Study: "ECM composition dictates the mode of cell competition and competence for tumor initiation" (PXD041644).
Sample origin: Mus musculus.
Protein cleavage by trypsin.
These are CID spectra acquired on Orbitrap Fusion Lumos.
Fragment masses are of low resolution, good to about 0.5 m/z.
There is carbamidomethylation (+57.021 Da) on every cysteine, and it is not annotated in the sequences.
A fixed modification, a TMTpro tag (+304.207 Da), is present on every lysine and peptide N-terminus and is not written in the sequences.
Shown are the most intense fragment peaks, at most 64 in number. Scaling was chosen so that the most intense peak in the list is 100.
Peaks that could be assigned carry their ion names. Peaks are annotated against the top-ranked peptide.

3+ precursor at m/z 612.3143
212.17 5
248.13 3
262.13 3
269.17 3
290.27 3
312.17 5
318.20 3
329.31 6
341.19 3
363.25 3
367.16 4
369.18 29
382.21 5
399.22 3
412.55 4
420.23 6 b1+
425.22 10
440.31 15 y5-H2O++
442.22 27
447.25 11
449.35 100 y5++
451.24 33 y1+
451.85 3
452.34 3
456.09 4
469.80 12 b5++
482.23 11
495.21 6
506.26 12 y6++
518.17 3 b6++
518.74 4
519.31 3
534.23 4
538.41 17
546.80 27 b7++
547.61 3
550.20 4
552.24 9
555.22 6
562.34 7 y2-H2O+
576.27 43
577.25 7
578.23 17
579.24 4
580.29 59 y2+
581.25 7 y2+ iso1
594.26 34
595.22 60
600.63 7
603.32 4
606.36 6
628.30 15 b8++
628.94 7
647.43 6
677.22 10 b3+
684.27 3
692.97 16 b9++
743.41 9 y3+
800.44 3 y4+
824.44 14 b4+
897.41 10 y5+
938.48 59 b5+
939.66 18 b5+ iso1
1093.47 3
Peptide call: DPCFNPGYEK, probability 99%
Modifications: only the fixed ones
Elemental formula: C70[13C]14H125N15[15N]4O24S
Precursor mass error: -0.3 ppm
Backbone bonds with an ion: 8 of 9
Stretches of unproven order: P2-C3